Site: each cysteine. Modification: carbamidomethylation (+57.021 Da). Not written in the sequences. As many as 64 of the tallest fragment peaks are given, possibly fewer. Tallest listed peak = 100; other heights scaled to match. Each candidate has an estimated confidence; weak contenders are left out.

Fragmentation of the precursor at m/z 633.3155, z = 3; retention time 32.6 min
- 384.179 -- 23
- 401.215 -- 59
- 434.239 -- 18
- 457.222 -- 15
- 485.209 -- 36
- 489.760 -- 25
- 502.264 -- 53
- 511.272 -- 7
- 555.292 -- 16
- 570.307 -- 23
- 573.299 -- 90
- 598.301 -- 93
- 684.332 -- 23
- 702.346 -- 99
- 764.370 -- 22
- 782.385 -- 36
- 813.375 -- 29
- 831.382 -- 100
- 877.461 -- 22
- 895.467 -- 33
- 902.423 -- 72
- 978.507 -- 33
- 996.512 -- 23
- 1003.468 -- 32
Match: AEFHLPSITAEEATPER 99%
PTMs: none | Precursor error: +1.5 ppm | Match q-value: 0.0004 | Order not fixed by the main ion series: A1-H4, P6-S7, P15-R17
Fragment annotation: 401.215 y3, 457.222 a4, 485.209 b4, 489.760 b9-H2O++, 502.264 y4, 555.292 y5-H2O, 570.307 a5, 573.299 y5, 598.301 b5, 684.332 y6-H2O, 702.346 y6, 764.370 b7-H2O, 782.385 b7, 813.375 y7-H2O, 831.382 y7, 877.461 b8-H2O, 895.467 b8, 902.423 y8, 978.507 b9-H2O, 996.512 b9, 1003.468 y9

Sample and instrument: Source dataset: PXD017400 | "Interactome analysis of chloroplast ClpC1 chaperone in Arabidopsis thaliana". The sample was obtained from Arabidopsis thaliana. Recorded for this sample: material: rosette leaf, StrepTactin affinity eluate. The enzyme used for digestion was trypsin. Recorded on Q Exactive.